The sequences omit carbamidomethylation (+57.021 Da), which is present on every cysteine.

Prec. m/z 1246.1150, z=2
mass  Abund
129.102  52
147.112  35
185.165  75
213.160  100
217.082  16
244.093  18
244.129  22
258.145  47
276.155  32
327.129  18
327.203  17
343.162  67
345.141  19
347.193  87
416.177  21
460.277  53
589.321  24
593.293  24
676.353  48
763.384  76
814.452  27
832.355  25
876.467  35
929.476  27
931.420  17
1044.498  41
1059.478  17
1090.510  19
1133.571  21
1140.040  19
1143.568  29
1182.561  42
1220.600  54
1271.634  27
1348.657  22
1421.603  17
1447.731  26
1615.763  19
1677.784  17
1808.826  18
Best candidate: VIVGADKMDDVQSEQLSSEIAEK
Confidence: high
Modified residues: none
Bonds covered: 17 of 22
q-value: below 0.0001
From protein: Ribonuclease Y (rny, A0A2G9IFU7)
Assigned peaks: [(129.102, "y1-H2O"), (147.112, "y1"), (185.165, "a2"), (213.160, "b2"), (217.082, "internal SE"), (244.093, "internal GAD"), (244.129, "internal DK"), (258.145, "y2-H2O"), (276.155, "y2"), (327.129, "internal QSE-H2O"), (343.162, "internal DVQ"), (345.141, "internal QSE"), (347.193, "y3"), (460.277, "y4"), (589.321, "y5"), (676.353, "y6"), (763.384, "y7"), (814.452, "b8"), (876.467, "y8"), (929.476, "b9"), (1044.498, "b10"), (1090.510, "y20++"), (1133.571, "y10"), (1140.040, "y21++"), (1143.568, "b11"), (1220.600, "y11"), (1271.634, "b12"), (1348.657, "y12"), (1447.731, "y13"), (1615.763, "b15"), (1677.784, "y15"), (1808.826, "y16")]

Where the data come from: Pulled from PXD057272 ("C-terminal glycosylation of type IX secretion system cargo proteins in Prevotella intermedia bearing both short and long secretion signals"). This sample is of Prevotella intermedia ATCC 25611 = DSM 20706 origin. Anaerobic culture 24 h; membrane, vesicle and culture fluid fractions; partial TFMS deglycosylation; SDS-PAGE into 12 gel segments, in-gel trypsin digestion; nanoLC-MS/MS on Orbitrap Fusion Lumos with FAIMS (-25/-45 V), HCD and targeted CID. Sample conditions: strain: ATCC 25611; medium: brain-heart infusion and tryptic soy broth with hemin, vitamin K and cysteine; time: 24 h growth. The peptides come from proteins digested with trypsin. For these measurements the instrument was Orbitrap Fusion Lumos.